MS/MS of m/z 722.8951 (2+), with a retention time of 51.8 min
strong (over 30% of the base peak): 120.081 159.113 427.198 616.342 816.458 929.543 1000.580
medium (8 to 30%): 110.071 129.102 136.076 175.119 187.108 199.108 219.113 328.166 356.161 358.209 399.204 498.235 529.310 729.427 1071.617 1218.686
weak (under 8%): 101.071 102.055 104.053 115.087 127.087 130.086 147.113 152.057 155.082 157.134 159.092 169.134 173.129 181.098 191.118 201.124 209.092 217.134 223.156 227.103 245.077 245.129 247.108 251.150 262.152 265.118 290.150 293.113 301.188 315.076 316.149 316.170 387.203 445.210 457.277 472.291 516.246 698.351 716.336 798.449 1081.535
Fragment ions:
y1 175.119
y2 262.152
y4 472.291
y5 529.310
y6 616.342
y7 729.427
y8 816.458
y9 929.543
y10 1000.580
y11 1071.617
y12 1218.686
b2 227.103
b4 445.210
b5 516.246
y3-NH3 358.209
y8-H2O 798.449
b2-H2O 209.092
b3-H2O 356.161
b4-H2O 427.198
b5-H2O 498.235
b7-H2O 698.351
a1 102.055
a2 199.108
GP-CO internal 127.087
GP internal 155.082
IS-CO internal 173.129
FA-CO internal 191.118
IS internal 201.124
PF-CO internal 217.134
FA internal 219.113
PF internal 245.129
FAA internal 290.150
PFAA internal 387.203
Imm-F 120.081
Matches:
- EPFAAISISGPISR (confidence 0.99)
Modified residues: none
Chemical formula: C65H105N17O20
Theoretical neutral mass: 1443.7722 Da
Precursor mass error: +2.4 ppm
Intensity explained: 72%
Bond coverage: 11 of 13
Measured neutral mass: 1443.776 Da
Stretches of unproven order: E1-P2, P11-I12

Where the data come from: Proteins were cut into peptides with trypsin. The data were collected using HCD fragmentation.